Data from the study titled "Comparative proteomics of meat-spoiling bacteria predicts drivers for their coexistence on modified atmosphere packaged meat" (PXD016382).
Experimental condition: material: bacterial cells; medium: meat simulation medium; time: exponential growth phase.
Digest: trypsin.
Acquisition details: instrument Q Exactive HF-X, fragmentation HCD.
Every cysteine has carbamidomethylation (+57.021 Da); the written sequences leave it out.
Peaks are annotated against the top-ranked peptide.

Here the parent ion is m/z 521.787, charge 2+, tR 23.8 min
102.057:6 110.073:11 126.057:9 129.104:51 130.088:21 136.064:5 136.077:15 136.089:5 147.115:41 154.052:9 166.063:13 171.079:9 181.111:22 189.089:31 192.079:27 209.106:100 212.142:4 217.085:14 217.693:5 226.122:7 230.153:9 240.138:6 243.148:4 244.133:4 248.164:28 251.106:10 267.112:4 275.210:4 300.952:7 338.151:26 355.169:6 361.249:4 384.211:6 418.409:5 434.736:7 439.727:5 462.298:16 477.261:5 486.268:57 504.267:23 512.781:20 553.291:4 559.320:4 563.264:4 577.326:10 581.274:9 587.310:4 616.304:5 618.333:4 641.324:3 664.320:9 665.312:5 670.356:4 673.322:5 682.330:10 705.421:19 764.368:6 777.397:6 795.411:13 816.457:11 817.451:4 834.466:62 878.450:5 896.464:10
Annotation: 147.115 y1 +K | 248.164 y2 +T | 361.249 y3 +L | 462.298 y4 +T | 577.326 y5 +D | 705.421 y6 +K | 834.466 y7 +E | 486.268 y8²⁺ +H | 209.106 b2 +AH | 338.151 b3 +E | 581.274 b5 +KD | 682.330 b6 +T | 795.411 b7 +L | 896.464 b8 +T | 129.104 y1-H2O | 130.088 y1-NH3 | 230.153 y2-H2O | 559.320 y5-H2O | 816.457 y7-H2O | 477.261 y8-H2O²⁺ | 563.264 b5-H2O | 664.320 b6-H2O | 777.397 b7-H2O | 878.450 b8-H2O | 439.727 b8-H2O²⁺ | 181.111 a2 | 512.781 prec-H2O²⁺ | 189.089 internal-DT-CO | 217.085 internal-DT | 244.133 internal-KD | 267.112 internal-HE | 102.057 E immonium | 110.073 H immonium
Best match: AHEKDTLTK
Chance of being right: 0.99
PTMs: none; Molecular formula: C44H75N13O16; Share of listed intensity explained: 74%; Bonds covered: 8 of 8; Protein: LemA family protein (RAK27_03005, A0AAW9JZN5); Specificity: one end was not made by the enzyme; Order not fixed by the main ion series: none